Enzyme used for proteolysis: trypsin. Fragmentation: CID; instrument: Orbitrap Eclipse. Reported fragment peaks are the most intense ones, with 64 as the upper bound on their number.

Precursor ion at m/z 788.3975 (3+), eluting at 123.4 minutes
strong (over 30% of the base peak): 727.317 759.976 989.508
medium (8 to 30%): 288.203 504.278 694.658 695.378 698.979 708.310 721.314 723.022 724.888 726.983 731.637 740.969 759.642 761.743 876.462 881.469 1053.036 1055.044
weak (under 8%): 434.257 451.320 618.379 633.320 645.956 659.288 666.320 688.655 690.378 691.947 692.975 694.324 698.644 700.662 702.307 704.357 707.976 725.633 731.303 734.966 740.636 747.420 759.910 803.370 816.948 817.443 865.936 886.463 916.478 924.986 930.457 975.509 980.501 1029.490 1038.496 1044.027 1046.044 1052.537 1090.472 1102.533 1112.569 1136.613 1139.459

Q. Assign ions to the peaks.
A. y2 +LR at 288.203 | y4 +SE at 504.278 | y5 +E at 633.320 | y6 +A at 704.357 | y7 +L at 817.443 | b1 +[+304.2071]-E at 434.257 | b3 +IA at 618.379 | b4 +E at 747.420 | b5 +E at 876.462 | b7 +LF at 1136.613 | b9^2 +SR at 690.378 | b12^2 +S[+79.9663]LA at 865.936 | b13^2 +E at 930.457 | b15^2 +SE at 1038.496 | y8-H3PO4 at 886.463 | y12-H3PO4^2 at 695.378 | y16-H3PO4^2 at 916.478 | b10-H3PO4^2 at 724.888 | b12-H3PO4^2 at 816.948 | b13-H3PO4^2 at 881.469 | b14-H3PO4^2 at 924.986 | b15-H3PO4^2 at 989.508 | b15-H2O^2 at 1029.490 | b16-H3PO4^2 at 1046.044

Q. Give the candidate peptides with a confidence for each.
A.
1. [+304.2071]-EIAEELFSRS[+79.9663]LAESELR (high, 95%)